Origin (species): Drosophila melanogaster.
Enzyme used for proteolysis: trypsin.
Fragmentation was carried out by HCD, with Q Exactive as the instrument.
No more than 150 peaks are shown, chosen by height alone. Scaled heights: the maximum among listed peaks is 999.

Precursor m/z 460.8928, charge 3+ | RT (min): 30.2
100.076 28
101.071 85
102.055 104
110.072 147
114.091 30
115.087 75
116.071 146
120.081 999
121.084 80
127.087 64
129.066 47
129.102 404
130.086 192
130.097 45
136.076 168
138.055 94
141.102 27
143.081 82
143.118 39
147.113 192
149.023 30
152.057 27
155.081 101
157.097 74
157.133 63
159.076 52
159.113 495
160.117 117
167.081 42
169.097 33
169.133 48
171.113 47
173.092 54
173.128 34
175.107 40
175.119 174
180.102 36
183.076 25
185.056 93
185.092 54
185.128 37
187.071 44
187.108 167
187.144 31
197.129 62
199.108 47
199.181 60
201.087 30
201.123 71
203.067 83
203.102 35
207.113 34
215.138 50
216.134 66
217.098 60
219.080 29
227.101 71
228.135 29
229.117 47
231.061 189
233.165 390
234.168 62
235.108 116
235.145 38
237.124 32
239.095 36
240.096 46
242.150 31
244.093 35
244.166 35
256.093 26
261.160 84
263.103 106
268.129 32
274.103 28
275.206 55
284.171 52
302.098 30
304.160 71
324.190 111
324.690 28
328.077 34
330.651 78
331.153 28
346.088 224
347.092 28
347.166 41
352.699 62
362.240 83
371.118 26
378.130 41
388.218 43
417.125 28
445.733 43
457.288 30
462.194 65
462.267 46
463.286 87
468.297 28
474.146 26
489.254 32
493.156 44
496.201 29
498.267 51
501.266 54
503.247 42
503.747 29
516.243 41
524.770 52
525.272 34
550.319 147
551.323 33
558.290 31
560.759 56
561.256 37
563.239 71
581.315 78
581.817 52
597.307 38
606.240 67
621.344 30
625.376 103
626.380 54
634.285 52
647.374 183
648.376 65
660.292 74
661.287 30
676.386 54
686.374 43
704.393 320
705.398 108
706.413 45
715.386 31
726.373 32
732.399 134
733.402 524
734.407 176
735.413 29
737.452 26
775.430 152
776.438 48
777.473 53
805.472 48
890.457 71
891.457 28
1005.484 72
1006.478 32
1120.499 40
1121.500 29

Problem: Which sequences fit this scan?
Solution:
* LFDDDAGPSTSKK: confident, 99%

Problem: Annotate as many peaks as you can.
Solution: imm F (120.08) | y1-H2O (129.10) | a2 (233.17) | y7 (704.39) | internal DDD (346.09) | y1-NH3 (130.09) | y1 (147.11) | y6 (647.37) | y8 (775.43) | y5 (550.32) | y6++ (324.19) | y7 M+1 (705.40) | y4 (463.29) | b2 (261.16) | y3 (362.24) | imm F M+1 (121.08) | y10 (1005.48) | y9 (890.46) | b5 (606.24) | y6 M+1 (648.38) | a2 M+1 (234.17) | y7++ (352.70) | y11++ (560.76) | y2 (275.21) | internal PSTSK (501.27) | y8 M+1 (776.44) | internal FDDD (493.16) | y8++ (388.22) | y9++ (445.73) | y10++ (503.25) | internal FDD (378.13) | y11++ M+1 (561.26) | internal DAG (244.09) | y5 M+1 (551.32) | internal DDA (302.10) | y10++ M+1 (503.75) | internal DDDA (417.13) | internal DDD M+1 (347.09) | y6++ M+1 (324.69) | y9 M+1 (891.46)

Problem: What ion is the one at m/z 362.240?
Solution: The signal at m/z 362.240 corresponds to y3, namely the last 3 residues (SKK), charge 1+.

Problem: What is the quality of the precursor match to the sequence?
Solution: Theoretical m/z = 460.8929, thus error = -0.2 ppm.